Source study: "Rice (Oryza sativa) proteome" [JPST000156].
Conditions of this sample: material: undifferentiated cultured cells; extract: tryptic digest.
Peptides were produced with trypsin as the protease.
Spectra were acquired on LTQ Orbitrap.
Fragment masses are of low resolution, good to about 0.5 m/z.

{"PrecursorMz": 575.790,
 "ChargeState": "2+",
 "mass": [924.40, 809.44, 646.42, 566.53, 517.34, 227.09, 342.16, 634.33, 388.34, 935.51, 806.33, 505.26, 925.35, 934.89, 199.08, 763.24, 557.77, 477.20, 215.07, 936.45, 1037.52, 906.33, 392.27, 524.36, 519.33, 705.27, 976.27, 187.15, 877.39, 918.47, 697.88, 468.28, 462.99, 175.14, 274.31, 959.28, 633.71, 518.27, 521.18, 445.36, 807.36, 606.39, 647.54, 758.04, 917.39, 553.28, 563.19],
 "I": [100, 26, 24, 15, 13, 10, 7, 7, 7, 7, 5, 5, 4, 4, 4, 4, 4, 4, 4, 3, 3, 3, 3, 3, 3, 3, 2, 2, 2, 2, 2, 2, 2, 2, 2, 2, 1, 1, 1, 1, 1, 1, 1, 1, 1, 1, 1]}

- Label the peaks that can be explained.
  y1 175.14
y3 388.34
y4 517.34
y5 646.42
y6 809.44
y7 924.40
y8 1037.52
y8^2 519.33
b2 227.09
b3 342.16
b4 505.26
b5 634.33
b6 763.24
b7 877.39
y7-18 906.33
a2 199.08
a4 477.20
prec-18^2 566.53
y4 13C 518.27
y5 13C 647.54
y7 13C 925.35

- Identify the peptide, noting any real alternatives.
  1. LLDYEENVR (near certain, 99%)